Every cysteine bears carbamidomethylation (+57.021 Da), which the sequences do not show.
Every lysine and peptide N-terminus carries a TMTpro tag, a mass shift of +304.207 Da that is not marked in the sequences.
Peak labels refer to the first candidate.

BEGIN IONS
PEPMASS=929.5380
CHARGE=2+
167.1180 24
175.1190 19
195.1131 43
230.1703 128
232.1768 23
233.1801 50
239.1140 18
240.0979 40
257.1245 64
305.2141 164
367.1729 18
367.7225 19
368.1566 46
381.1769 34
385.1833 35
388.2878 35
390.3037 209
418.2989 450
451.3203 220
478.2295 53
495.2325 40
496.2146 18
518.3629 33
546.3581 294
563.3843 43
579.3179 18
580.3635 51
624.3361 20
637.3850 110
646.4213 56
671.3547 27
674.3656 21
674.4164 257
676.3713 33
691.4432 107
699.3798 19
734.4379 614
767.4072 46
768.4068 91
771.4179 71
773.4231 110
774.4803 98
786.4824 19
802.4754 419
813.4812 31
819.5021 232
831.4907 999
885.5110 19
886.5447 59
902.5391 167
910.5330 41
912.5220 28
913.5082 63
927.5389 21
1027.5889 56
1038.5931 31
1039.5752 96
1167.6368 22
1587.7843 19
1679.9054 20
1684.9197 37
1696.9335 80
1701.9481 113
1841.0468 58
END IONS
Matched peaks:
- internal PP-CO, 167.1180
- internal PP, 195.1131
- internal QQ, 257.1245
- cleaved tag, 305.2141
- internal PPGE, 381.1769
- internal QQQ, 385.1833
- a1, 390.3037
- b1, 418.2989
- y1, 451.3203
- internal PPPGE, 478.2295
- a2, 518.3629
- b2, 546.3581
- y2, 580.3635
- y3, 637.3850
- a3, 646.4213
- b3, 674.4164
- y4, 734.4379
- a4, 774.4803
- b4, 802.4754
- y5-H2O, 813.4812
- y5, 831.4907
- y6-H2O, 910.5330
- b5-H2O, 912.5220
- b5-NH3, 913.5082
- b6, 1027.5889
- y7-H2O, 1038.5931
- y7-NH3, 1039.5752
- y8-NH3, 1167.6368
Proposed sequence: IQQQQPPPGEK [0.99]
Molecular formula: C70[13C]14H138N18[15N]4O24
Precursor mass error: +0.5 ppm
Bonds covered: 9 of 10
Source protein: Valine--tRNA ligase (VARS1, P26640)
Taxon: Homo sapiens

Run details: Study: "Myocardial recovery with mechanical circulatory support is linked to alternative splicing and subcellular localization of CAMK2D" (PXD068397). The biological source of the sample is Homo sapiens. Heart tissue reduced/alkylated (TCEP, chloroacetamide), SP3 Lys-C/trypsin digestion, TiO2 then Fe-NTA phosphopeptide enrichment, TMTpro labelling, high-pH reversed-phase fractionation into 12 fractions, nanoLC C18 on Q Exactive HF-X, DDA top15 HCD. Protease used: trypsin. Spectra from Q Exactive HF-X. Fragments with a clear isotope pattern were recalculated as singly charged ions.